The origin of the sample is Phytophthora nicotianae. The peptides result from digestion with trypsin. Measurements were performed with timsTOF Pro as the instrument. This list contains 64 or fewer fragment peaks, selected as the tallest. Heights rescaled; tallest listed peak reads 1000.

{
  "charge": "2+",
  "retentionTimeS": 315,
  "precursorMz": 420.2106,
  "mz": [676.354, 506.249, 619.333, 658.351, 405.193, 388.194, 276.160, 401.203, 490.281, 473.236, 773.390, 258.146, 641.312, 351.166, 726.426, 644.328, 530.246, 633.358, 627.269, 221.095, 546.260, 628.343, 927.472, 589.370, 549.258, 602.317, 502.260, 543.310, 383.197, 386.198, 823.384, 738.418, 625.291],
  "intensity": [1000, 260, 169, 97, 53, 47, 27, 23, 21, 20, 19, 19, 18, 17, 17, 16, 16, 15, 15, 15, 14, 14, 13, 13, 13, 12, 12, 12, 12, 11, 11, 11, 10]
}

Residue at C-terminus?
K = lysine.

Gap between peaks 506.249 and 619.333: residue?
The spacing of 113.084 matches leucine or isoleucine (L/I), whose residue mass is 113.084.

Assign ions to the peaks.
  276.16 y2 +EK
  405.19 y3 +E
  506.25 y4 +T
  619.33 y5 +L
  676.35 y6 +G
  221.10 b2 +YG
  258.15 y2-H2O
  602.32 y5-NH3
  658.35 y6-H2O
  546.26 b5-H2O
  401.20 internal GLTE

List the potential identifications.
YGLTEEK
P(correct): 0.99